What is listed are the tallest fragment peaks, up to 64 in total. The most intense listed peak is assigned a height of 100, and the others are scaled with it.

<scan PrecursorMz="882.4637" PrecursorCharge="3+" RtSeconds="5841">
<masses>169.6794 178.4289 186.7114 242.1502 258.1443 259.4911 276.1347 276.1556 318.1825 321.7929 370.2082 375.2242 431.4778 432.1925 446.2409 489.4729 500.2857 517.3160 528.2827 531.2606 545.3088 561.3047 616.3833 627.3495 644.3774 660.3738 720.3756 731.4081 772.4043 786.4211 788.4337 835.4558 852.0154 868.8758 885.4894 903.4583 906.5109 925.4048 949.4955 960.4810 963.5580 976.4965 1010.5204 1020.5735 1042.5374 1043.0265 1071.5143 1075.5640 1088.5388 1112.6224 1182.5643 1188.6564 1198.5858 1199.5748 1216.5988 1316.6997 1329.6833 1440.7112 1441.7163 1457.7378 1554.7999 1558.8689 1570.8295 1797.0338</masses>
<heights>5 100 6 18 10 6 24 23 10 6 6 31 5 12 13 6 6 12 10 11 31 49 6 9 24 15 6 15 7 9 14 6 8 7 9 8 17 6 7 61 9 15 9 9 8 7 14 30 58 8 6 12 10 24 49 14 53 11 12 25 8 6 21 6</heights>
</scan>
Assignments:
242.15 → internal-LQ
258.14 → y2-H2O
276.13 → internal-FQ
276.16 → y2
318.18 → b3
370.21 → internal-QLQ
375.22 → y3
446.24 → b4
517.32 → a5
528.28 → b5-NH3
545.31 → b5
561.30 → y4
616.38 → a6
627.35 → b6-NH3
644.38 → b6
660.37 → y5
720.38 → y12-H2O²⁺
731.41 → b7
788.43 → b8
835.46 → y14²⁺
903.46 → y7
960.48 → y8
976.50 → b10
1042.54 → y19-NH3²⁺
1071.51 → y9-NH3
1075.56 → b11
1088.54 → y9
1188.66 → b12
1198.59 → y10-H2O
1199.57 → y10-NH3
1216.60 → y10
1316.70 → b13
1329.68 → y11
1440.71 → y12-NH3
1441.72 → y12-NH3 isotope
1457.74 → y12
1570.83 → y13
ID: GLFQVVSGGMVLQLQQGDQVWVEK (confident)
Mods: none | Elemental formula: C119H189N31O35S | Source protein: Complement C1q subcomponent subunit A (C1QA, P02745) | Protein positions: 196-219 | Residues whose order the peaks leave open: G1-F3, G9-M10, D18-Q19, E23-K24

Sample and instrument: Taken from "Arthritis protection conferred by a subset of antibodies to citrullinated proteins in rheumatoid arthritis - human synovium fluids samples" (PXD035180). The sample originates from Homo sapiens. Sample details: material: synovial fluid, immunoprecipitated; clinical group: rheumatoid arthritis. Cleavage enzyme: trypsin. Peptides were fragmented with HCD and the spectra were recorded on Orbitrap Fusion Lumos.